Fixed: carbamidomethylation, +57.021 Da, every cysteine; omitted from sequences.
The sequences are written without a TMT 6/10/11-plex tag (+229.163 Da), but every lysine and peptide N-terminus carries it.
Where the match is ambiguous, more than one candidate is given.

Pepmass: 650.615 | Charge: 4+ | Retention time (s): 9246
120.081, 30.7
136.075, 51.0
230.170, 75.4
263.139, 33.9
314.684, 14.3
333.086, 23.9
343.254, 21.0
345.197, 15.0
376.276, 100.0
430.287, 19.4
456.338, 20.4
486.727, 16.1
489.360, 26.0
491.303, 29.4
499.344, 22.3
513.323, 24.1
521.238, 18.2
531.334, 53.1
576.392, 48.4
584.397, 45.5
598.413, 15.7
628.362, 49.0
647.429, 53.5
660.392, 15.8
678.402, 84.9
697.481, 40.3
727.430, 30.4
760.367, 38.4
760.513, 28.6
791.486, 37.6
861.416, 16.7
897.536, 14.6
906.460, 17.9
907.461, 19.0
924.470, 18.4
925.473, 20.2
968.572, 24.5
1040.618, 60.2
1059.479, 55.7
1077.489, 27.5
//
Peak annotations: 120.08 immonium F; 230.17 cleaved tag; 314.68 y3^2; 333.09 int(CGD); 376.28 y1; 430.29 b2; 491.30 y2; 513.32 b3-H2O; 531.33 b3; 628.36 y3; 660.39 b4-H2O; 678.40 b4; 727.43 y4; 791.49 b5; 897.54 y6; 968.57 y7
Top candidate: SITFLCGDAGPLAVAAVVHDK [very strong]
Mods: only the fixed ones; Formula: C111[13C]8H193N27[15N]2O33S; Intensity explained: 46%; Bond coverage: 10 of 20; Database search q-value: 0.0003; Stretches of unproven order: S1-I2, C6-V14, A16-V17

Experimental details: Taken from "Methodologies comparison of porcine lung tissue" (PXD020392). The biological source of the sample is Sus scrofa domesticus. Sample details: material: lung tissue; tmt mix: control and hydrogen sulfide inhalation lung samples; fraction: fraction 4. Enzyme: trypsin. Measured on Orbitrap Fusion Lumos (HCD).